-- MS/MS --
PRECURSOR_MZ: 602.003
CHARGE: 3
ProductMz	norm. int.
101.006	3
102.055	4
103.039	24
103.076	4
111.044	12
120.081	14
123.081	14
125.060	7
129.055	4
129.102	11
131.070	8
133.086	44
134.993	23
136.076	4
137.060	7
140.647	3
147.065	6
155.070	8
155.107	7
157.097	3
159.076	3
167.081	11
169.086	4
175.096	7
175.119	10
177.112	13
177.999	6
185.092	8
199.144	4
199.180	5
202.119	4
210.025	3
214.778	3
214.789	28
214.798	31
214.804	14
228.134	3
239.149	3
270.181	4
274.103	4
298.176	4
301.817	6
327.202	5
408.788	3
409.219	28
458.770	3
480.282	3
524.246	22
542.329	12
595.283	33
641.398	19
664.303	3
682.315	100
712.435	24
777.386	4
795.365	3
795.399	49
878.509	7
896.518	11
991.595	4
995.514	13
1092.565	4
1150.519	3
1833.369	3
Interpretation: SKNIVVAPSILSADFSR (confidence 99%)
Theoretical neutral mass: 1802.9890 Da
Bond coverage: 11 of 16
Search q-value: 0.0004
Taxon: Synechocystis sp.
Precursor neutral mass: 1802.987 Da
Residues the ladder does not order: S1-V5, F15-S16
Identified fragments: immonium F 120.081, internal PS-CO 157.097, internal SA 159.076, internal PS-H2O 167.081, y(1) 175.119, internal PS 185.092, internal VV 199.144, internal NI 228.134, internal VVA 270.181, internal SAD 274.103, internal PSI 298.176, internal NIV 327.202, y(3) 409.219, y(4) 524.246, b(5) 542.329, y(5) 595.283, b(6) 641.398, y(6)-H2O 664.303, y(6) 682.315, b(7) 712.435, y(7)-H2O 777.386, y(7) 795.399, b(9)-H2O 878.509, b(9) 896.518, b(10)-H2O 991.595, y(9) 995.514, y(10) 1092.565

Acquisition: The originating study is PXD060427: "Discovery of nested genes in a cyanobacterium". Material from Synechocystis sp. PCC 6803 was analysed. The study combined ribosome profiling and deep proteomics to identify nested genes in the cyanobacterium Synechocystis sp. PCC 6803. FLAG-tagged proteins, including nested-gene products and their host-gene products, with sfGFP-FLAG as control, were expressed from a rhamnose-inducible plasmid and subjected to anti-FLAG co-immunoprecipitation in triplicate. Conditions of this sample: strain: PCC 6803 wild type; material: cells; genotype: wild type carrying rhamnose-inducible FLAG-tagged protein plasmid; medium: CD medium, high-density cultivation; time: 24 h after rhamnose induction; extract: anti-FLAG co-immunoprecipitation eluate. Proteins were cut into peptides with trypsin. The data come from Q Exactive HF. Fragment m/z values are singly charged equivalents where a charge could be assigned, and as recorded otherwise.